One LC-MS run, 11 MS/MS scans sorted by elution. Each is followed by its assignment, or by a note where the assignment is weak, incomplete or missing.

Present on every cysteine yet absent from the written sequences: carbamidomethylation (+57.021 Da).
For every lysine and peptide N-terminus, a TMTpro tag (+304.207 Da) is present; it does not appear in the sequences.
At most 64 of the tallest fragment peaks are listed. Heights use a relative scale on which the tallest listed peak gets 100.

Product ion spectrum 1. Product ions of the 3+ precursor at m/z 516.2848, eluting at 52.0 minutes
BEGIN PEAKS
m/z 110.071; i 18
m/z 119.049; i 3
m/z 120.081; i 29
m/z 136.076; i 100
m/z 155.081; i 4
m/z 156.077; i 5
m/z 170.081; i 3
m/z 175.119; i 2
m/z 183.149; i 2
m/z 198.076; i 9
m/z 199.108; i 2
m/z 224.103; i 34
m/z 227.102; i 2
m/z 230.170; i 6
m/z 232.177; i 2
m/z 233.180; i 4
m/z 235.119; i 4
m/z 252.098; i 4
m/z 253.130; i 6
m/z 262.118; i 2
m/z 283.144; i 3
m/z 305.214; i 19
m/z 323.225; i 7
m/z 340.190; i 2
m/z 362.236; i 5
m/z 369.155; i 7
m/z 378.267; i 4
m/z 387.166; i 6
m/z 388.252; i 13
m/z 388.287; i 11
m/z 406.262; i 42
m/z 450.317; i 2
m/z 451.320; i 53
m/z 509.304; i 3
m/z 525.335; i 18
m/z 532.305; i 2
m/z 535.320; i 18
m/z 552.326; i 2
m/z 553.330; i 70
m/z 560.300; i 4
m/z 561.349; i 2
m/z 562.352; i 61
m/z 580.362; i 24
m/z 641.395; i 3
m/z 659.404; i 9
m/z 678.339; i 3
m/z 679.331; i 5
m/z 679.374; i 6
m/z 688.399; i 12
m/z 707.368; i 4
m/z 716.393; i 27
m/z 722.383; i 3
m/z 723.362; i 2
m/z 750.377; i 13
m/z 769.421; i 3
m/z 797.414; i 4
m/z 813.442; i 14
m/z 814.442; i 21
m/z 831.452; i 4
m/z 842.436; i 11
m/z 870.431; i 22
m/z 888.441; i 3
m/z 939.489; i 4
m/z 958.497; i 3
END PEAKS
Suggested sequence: TFYDGPE(-h2o)K
Probability correct: 70%
Lower-ranked matches: TFYD(-h2o)GPEK (10%)
Same sequence; the site is what is uncertain.
Assigned peaks (first sequence):
m/z 120.081: immonium F
m/z 136.076: immonium Y
m/z 155.081: internal GP
m/z 305.214: cleaved tag
m/z 378.267: a(1)
m/z 406.262: b(1)
m/z 451.320: y(1)
m/z 525.335: a(2)
m/z 535.320: b(2)-H2O
m/z 553.330: b(2)
m/z 562.352: y(2)
m/z 641.395: y(3)-H2O
m/z 659.404: y(3)
m/z 688.399: a(3)
m/z 716.393: b(3)
m/z 813.442: y(5)-H2O
m/z 831.452: y(5)
m/z 870.431: b(5)-H2O
m/z 888.441: b(5)

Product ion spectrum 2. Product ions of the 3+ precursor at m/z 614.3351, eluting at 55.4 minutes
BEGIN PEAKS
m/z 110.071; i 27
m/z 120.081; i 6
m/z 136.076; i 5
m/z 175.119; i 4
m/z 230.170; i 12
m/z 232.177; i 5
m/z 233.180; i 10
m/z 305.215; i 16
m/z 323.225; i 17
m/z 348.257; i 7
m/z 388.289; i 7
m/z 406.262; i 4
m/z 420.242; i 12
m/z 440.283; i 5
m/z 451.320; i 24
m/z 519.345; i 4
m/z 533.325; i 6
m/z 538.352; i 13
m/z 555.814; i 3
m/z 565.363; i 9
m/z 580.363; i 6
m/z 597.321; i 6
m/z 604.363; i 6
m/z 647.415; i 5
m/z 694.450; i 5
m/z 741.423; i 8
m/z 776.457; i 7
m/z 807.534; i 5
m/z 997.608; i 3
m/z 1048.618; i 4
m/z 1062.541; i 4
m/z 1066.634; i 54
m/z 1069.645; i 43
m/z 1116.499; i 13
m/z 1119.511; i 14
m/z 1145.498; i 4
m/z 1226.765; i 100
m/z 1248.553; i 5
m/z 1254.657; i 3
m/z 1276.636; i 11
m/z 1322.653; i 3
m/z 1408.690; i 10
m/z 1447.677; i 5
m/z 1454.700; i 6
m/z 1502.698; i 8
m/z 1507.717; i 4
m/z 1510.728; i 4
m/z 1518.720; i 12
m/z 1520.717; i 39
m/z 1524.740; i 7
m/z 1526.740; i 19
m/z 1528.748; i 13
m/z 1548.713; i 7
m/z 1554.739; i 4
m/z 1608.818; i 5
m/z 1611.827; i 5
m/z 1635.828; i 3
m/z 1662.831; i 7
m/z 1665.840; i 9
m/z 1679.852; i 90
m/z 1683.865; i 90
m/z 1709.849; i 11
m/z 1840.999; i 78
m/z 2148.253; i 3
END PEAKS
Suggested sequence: not identified

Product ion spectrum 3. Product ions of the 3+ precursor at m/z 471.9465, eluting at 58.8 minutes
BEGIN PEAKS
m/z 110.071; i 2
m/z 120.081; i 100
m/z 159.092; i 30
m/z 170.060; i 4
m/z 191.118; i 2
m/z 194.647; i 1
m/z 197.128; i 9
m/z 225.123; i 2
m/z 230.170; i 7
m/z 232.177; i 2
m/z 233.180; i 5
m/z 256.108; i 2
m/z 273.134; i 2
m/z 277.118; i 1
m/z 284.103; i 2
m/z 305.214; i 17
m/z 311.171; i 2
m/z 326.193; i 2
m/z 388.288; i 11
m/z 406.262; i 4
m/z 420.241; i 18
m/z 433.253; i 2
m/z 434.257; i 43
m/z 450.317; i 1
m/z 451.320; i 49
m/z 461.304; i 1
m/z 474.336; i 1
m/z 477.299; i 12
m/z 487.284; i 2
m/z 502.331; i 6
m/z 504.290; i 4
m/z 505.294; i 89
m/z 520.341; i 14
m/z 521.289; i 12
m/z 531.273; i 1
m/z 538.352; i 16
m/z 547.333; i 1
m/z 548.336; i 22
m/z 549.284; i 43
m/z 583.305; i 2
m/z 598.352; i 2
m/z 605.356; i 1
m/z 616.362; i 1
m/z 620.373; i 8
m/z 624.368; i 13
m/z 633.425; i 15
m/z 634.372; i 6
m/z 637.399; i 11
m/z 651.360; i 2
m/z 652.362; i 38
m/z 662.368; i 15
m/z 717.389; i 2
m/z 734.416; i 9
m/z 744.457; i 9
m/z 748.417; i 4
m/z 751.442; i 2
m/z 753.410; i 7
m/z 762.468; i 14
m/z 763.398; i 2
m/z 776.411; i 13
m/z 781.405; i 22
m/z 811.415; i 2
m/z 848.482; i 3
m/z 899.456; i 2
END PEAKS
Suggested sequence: EAFEIS(-h2o)K
Probability correct: 90%
Assigned peaks:
m/z 120.081: immonium F
m/z 277.118: internal FE
m/z 305.214: cleaved tag
m/z 406.262: a(1)
m/z 434.257: b(1)
m/z 451.320: y(1)
m/z 477.299: a(2)
m/z 487.284: b(2)-H2O
m/z 502.331: y(2)-H2O
m/z 505.294: b(2)
m/z 520.341: y(2)
m/z 624.368: a(3)
m/z 633.425: y(3)
m/z 652.362: b(3)
m/z 744.457: y(4)-H2O
m/z 753.410: a(4)
m/z 762.468: y(4)
m/z 763.398: b(4)-H2O
m/z 781.405: b(4)

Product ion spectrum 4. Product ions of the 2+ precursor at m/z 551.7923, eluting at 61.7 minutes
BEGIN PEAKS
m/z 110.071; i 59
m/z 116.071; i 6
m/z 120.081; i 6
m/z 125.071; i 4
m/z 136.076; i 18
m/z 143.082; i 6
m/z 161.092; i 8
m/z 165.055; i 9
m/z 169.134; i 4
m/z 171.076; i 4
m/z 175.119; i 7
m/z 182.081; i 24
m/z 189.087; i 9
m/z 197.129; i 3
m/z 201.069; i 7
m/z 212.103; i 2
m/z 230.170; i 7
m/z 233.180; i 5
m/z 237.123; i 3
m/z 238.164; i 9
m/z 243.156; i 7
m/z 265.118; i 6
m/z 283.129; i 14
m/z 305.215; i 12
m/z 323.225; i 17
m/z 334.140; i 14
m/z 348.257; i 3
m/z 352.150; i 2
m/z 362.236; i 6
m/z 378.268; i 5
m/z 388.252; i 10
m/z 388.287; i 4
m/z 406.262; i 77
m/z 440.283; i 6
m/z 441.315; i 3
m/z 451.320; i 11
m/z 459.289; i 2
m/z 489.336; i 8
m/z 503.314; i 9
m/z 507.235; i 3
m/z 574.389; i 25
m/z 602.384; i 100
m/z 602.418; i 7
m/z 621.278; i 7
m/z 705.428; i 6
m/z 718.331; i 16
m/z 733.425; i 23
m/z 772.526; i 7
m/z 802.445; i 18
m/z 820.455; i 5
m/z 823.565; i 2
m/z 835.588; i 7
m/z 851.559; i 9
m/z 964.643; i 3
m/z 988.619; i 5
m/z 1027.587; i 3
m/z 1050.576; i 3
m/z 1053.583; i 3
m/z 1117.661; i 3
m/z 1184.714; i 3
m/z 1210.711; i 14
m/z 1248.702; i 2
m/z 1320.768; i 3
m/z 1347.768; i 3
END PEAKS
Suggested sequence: TPVMSTY
Probability correct: 99%
Assigned peaks:
m/z 136.076: immonium Y
m/z 161.092: internal ST-CO
m/z 169.134: internal PV-CO
m/z 171.076: internal ST-H2O
m/z 182.081: y(1)
m/z 189.087: internal ST
m/z 197.129: internal PV
m/z 265.118: y(2)-H2O
m/z 283.129: y(2)
m/z 305.215: cleaved tag
m/z 352.150: y(3)-H2O
m/z 378.268: a(1)
m/z 406.262: b(1)
m/z 503.314: b(2)
m/z 574.389: a(3)
m/z 602.384: b(3)
m/z 705.428: a(4)
m/z 733.425: b(4)
m/z 802.445: b(5)-H2O
m/z 820.455: b(5)

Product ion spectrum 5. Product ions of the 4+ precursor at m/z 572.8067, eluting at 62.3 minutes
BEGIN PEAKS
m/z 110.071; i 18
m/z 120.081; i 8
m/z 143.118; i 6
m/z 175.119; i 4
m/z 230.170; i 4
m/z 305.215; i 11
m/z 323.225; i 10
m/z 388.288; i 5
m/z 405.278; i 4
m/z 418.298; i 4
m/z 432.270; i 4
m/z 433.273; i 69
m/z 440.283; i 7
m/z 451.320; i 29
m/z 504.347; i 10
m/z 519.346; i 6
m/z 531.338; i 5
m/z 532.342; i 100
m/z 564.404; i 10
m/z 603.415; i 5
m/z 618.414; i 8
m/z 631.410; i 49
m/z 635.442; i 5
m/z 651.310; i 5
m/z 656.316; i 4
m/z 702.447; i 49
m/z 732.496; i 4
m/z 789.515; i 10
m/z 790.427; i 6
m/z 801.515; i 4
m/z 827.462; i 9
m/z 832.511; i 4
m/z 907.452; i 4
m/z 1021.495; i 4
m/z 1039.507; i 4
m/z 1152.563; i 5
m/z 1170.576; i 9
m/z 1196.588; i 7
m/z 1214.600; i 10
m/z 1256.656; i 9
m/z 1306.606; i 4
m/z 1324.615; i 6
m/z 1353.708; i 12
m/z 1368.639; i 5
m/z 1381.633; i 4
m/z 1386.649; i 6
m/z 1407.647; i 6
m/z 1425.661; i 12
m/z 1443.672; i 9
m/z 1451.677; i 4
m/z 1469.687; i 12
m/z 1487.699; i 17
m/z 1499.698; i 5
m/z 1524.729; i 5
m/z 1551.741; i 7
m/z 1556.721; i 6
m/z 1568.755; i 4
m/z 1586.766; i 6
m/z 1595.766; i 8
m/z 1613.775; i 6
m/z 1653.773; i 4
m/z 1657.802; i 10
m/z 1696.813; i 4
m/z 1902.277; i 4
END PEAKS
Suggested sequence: QVVAVTGDGTNDGPALK, carrying a calcium ion in place of two protons (+37.947 Da) at an undetermined site
Probability correct: 90%
Assigned peaks:
m/z 305.215: cleaved tag
m/z 405.278: a(1)
m/z 433.273: b(1)
m/z 451.320: y(1)
m/z 504.347: a(2)
m/z 532.342: b(2)
m/z 564.404: y(2)
m/z 603.415: a(3)
m/z 618.414: y(3)-NH3
m/z 631.410: b(3)
m/z 635.442: y(3)
m/z 656.316: y(10)-H2O++
m/z 702.447: b(4)
m/z 732.496: y(4)
m/z 789.515: y(5)
m/z 801.515: b(5)
m/z 1039.507: y(7)-NH3
m/z 1196.588: y(9)-H2O
m/z 1214.600: y(9)
m/z 1368.639: y(11)-H2O
m/z 1386.649: y(11)
m/z 1469.687: y(12)-H2O
m/z 1487.699: y(12)
m/z 1499.698: b(12)
m/z 1556.721: b(13)
m/z 1568.755: y(13)-H2O
m/z 1586.766: y(13)
m/z 1653.773: b(14)
m/z 1657.802: y(14)

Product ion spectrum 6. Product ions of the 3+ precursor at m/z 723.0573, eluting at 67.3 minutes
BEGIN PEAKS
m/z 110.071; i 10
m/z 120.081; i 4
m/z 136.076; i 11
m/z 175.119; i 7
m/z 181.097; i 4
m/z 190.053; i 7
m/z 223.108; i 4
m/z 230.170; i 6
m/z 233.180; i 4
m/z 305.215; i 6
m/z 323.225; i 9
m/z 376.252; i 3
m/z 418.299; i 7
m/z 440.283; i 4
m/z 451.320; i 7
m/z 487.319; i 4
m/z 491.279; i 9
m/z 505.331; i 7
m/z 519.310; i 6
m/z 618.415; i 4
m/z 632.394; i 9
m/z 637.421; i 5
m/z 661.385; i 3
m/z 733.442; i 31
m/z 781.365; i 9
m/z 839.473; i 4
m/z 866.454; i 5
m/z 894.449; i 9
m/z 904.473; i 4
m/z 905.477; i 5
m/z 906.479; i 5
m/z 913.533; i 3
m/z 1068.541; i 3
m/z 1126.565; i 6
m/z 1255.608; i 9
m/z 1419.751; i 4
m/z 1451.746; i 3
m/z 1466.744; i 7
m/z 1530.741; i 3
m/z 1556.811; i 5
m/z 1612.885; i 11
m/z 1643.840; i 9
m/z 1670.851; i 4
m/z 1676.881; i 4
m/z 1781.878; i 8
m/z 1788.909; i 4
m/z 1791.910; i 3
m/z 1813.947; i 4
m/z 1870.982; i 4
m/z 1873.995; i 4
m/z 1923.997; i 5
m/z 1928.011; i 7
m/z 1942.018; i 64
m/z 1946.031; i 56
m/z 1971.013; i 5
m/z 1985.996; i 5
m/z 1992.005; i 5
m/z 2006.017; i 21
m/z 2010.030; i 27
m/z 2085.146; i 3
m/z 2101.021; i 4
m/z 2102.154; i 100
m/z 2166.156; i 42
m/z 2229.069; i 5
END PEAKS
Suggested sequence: unassigned

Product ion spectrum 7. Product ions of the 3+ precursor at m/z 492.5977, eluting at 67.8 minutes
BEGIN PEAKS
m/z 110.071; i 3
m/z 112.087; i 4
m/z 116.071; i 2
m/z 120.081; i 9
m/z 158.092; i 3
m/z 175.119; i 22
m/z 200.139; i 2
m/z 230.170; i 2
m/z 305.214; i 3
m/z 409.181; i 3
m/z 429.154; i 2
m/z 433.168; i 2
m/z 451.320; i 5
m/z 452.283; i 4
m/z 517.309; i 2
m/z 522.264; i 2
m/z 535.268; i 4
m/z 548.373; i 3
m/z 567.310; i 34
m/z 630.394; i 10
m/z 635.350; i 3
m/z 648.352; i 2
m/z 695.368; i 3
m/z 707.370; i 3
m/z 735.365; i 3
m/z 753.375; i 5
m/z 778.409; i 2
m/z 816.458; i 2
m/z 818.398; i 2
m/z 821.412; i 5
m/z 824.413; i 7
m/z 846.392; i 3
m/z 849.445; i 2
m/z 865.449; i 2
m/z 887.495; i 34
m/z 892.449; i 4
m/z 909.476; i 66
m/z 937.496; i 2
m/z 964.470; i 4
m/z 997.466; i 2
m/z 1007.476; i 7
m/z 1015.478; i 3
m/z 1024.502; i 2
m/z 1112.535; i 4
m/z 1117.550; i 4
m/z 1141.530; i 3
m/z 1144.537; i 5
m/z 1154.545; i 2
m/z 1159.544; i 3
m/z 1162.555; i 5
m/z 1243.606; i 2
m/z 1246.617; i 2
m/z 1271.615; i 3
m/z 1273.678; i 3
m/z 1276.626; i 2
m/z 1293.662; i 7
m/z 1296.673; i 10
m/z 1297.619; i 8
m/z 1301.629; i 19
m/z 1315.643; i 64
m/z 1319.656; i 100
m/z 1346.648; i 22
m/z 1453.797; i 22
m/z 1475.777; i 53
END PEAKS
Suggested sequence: FDAGELITQR + a sodium ion in place of a proton (+21.982 Da) (site open)
Probability correct: 90%
Assigned peaks:
m/z 112.087: immonium R-NH3
m/z 120.081: immonium F
m/z 158.092: y(1)-NH3
m/z 175.119: y(1)
m/z 305.214: cleaved tag
m/z 452.283: b(1)
m/z 517.309: y(4)
m/z 567.310: b(2)
m/z 630.394: y(5)
m/z 695.368: b(4)
m/z 818.398: a(5)
m/z 821.412: y(7)-NH3
m/z 846.392: b(5)
m/z 892.449: y(8)-NH3
m/z 909.476: y(8)
m/z 1007.476: y(9)-NH3
m/z 1024.502: y(9)
m/z 1475.777: precursor

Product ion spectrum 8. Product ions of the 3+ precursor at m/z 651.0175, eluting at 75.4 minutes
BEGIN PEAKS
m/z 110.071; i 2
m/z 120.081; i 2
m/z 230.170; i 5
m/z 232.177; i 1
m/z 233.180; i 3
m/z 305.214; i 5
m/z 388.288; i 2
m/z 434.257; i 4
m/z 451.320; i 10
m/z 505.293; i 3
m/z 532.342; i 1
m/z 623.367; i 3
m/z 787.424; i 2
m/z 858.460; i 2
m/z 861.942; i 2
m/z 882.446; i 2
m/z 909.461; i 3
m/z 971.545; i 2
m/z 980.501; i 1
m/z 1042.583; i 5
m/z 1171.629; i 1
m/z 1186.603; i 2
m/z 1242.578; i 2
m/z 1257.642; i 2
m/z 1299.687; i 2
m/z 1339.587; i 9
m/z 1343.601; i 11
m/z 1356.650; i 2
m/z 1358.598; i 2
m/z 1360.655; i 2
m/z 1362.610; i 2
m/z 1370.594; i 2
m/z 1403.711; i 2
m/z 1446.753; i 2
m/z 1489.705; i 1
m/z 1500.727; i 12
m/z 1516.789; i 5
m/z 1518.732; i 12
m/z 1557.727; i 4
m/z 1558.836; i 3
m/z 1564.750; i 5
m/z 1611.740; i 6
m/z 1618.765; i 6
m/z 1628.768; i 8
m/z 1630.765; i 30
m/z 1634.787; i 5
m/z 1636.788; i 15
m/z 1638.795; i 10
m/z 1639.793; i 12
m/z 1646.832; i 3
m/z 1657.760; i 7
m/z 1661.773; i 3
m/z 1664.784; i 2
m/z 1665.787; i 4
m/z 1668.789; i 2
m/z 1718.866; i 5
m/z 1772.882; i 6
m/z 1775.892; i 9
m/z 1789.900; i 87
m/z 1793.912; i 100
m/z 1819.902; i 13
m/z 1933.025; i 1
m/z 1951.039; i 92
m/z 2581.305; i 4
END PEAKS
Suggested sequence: unknown

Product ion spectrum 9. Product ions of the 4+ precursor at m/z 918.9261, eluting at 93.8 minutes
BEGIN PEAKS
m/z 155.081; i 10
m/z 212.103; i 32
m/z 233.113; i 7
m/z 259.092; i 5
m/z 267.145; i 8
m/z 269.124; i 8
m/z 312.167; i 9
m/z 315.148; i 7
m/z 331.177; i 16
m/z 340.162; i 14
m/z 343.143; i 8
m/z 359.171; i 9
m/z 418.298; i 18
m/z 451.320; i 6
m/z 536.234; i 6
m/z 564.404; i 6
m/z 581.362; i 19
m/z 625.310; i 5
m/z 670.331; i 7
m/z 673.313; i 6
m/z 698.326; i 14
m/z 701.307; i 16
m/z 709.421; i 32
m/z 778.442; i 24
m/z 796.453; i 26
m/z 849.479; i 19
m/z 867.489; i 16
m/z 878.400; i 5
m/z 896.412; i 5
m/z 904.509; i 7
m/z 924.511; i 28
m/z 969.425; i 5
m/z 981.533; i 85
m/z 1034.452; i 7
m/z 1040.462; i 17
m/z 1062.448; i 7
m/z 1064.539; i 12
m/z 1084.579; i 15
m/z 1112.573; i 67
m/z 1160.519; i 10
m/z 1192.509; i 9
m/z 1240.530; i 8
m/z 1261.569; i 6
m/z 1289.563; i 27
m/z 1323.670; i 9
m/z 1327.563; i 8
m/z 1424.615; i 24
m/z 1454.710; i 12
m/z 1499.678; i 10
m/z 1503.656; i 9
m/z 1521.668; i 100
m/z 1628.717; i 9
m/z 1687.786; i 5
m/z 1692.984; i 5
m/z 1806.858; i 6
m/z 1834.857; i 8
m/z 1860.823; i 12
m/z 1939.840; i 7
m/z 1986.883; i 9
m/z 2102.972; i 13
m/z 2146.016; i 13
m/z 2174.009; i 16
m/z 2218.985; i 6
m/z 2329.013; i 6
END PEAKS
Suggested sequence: LYQSAGGMPGGMPGGFPGGGAPPSGGASSGPTIEEVD and a sodium ion in place of a proton (+21.982 Da), position not fixed by the fragments
Probability correct: 40%
Assigned peaks:
m/z 155.081: internal PG
m/z 212.103: internal PGG
m/z 233.113: y(2)
m/z 269.124: internal PGGG
m/z 340.162: internal PGGGA
m/z 343.143: internal GGMP
m/z 359.171: internal PGGF
m/z 418.298: b(1)
m/z 581.362: b(2)
m/z 709.421: b(3)
m/z 778.442: b(4)-H2O
m/z 796.453: b(4)
m/z 849.479: b(5)-H2O
m/z 867.489: b(5)
m/z 924.511: b(6)
m/z 981.533: b(7)
m/z 1084.579: a(8)
m/z 1112.573: b(8)
m/z 1240.530: y(13)
m/z 1323.670: b(11)
m/z 1327.563: y(14)
m/z 1424.615: y(15)
m/z 1454.710: b(12)
m/z 1503.656: y(16)-H2O
m/z 1521.668: y(16)
m/z 1860.823: y(21)
m/z 2218.985: y(25)

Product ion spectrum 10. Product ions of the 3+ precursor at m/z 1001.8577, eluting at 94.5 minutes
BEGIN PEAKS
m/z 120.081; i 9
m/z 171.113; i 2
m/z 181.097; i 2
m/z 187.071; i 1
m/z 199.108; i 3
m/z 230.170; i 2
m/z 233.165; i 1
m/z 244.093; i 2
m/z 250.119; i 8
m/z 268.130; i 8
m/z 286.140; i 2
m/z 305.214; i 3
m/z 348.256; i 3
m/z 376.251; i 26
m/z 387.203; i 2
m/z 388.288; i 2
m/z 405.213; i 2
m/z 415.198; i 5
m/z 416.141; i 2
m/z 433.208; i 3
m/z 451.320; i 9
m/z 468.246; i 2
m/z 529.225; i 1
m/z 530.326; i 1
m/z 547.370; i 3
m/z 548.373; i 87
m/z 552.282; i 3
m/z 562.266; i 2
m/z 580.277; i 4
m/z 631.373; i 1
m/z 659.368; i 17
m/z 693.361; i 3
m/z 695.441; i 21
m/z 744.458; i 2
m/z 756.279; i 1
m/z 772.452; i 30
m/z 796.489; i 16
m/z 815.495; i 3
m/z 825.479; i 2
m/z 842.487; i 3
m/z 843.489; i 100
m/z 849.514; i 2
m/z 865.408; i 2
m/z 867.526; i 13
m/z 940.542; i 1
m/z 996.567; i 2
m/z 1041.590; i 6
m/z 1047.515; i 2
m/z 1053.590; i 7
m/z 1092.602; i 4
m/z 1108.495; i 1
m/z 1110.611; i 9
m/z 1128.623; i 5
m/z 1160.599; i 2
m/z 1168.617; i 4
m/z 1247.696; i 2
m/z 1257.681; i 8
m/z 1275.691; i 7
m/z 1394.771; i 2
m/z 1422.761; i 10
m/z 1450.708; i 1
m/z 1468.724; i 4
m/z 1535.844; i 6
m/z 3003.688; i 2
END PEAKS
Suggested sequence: APGELAPTSFFIGDQN(deam)GEATFPK
Probability correct: 99%
Assigned peaks:
m/z 120.081: immonium F
m/z 171.113: internal IG
m/z 181.097: internal PT-H2O
m/z 187.071: internal GE
m/z 199.108: internal PT
m/z 244.093: internal DQ
m/z 268.130: internal PTS-H2O
m/z 286.140: internal PTS
m/z 305.214: cleaved tag
m/z 348.256: a(1)
m/z 376.251: b(1)
m/z 416.141: internal GDQN(deam)
m/z 433.208: internal PTSF
m/z 451.320: y(1)
m/z 468.246: internal PGELA
m/z 530.326: b(3)
m/z 548.373: y(2)
m/z 580.277: internal PTSFF
m/z 631.373: a(4)
m/z 659.368: b(4)
m/z 693.361: internal PTSFFI
m/z 695.441: y(3)
m/z 744.458: a(5)
m/z 772.452: b(5)
m/z 796.489: y(4)
m/z 815.495: a(6)
m/z 825.479: b(6)-H2O
m/z 843.489: b(6)
m/z 849.514: y(5)-H2O
m/z 867.526: y(5)
m/z 940.542: b(7)
m/z 996.567: y(6)
m/z 1041.590: b(8)
m/z 1053.590: y(7)
m/z 1110.611: b(9)-H2O
m/z 1128.623: b(9)
m/z 1168.617: y(8)
m/z 1247.696: a(10)
m/z 1257.681: b(10)-H2O
m/z 1275.691: b(10)
m/z 1394.771: a(11)
m/z 1422.761: b(11)
m/z 1450.708: y(11)-H2O
m/z 1468.724: y(11)
m/z 1535.844: b(12)

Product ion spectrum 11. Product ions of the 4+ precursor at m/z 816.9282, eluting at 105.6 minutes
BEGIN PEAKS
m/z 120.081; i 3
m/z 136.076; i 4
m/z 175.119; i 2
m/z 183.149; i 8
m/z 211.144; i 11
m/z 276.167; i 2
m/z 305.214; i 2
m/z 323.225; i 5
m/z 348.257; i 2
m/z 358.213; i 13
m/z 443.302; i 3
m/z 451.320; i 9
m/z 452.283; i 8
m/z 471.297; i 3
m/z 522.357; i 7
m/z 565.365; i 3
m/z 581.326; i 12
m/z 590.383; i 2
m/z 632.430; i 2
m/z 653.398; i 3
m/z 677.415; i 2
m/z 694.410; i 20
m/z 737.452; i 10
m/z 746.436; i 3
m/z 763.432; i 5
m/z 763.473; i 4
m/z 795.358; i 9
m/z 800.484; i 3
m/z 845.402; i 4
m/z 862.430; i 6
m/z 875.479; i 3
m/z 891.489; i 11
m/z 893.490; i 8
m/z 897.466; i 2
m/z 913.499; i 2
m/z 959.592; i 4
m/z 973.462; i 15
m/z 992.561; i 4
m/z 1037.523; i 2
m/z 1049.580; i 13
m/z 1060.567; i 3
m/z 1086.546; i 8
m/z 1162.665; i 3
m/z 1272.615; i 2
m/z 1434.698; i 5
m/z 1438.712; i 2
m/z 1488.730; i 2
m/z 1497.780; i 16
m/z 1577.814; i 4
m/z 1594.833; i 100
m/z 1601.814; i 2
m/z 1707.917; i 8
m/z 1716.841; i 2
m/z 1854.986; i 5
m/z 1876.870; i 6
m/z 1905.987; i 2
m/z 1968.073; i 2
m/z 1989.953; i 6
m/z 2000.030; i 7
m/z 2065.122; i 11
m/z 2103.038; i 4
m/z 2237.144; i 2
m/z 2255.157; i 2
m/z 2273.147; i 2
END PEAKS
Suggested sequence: not identified

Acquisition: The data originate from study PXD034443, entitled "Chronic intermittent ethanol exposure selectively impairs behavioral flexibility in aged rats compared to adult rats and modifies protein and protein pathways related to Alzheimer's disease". Source species: Rattus norvegicus. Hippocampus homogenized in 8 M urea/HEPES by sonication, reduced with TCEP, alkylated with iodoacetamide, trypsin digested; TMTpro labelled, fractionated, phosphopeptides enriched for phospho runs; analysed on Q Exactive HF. The digestion used trypsin. Acquisition instrument: Q Exactive HF.